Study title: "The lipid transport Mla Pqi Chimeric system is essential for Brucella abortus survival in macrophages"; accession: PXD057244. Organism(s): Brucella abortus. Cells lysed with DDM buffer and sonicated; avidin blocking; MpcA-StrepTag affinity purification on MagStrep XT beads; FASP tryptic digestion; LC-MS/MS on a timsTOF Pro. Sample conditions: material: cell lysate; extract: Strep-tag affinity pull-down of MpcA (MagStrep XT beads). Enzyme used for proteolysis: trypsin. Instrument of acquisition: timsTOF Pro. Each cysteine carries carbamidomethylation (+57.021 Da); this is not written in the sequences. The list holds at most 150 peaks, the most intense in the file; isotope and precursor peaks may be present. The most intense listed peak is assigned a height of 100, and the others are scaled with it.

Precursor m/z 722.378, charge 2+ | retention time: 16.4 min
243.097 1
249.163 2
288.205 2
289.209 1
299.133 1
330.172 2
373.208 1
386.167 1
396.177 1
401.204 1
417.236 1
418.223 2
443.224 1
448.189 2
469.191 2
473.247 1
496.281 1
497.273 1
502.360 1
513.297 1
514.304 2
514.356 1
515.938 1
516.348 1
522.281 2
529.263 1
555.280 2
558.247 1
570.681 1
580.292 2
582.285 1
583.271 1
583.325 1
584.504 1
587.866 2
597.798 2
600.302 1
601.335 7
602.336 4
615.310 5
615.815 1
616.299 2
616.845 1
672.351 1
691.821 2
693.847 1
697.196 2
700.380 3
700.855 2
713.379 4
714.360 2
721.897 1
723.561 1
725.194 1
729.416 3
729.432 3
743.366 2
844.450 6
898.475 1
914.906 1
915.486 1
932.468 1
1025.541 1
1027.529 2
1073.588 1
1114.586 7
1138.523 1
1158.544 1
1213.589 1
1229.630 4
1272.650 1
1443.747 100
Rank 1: TIDAQADKSPELR (99%)
Modified residues: none
Elemental formula: C60H102N18O23
Calculated mass: 1442.7365 Da
Share of listed intensity explained: 78%
Bonds covered: 10 of 12
Source protein: Uncharacterized protein (BruAb1_1666, Q57BJ9)
Measured neutral mass: 1442.741 Da
Residues whose order the peaks leave open: T1-I2, L12-R13
Identified fragments:
1443.747 p
1114.586 y(10)
601.335 y(5)
844.450 y(7)
615.310 y(11)++
1229.630 y(11)
713.379 p-H2O++
602.336 y(5) isotope
729.432 y(6)
288.205 y(2)
330.172 b(3)
1027.529 b(10)
522.281 y(9)++
514.304 y(4)
496.281 y(4)-H2O
583.271 b(6)-NH3
582.285 b(6)-H2O
386.167 int. DAQA
600.302 b(6)
401.204 b(4)
443.224 int. QADK
583.325 y(5)-H2O
497.273 y(4)-NH3
1138.523 b(11)-H2O
898.475 y(8)-NH3
915.486 y(8)
373.208 a(4)
1025.541 y(9)-H2O
529.263 b(5)
615.815 y(11)++ isotope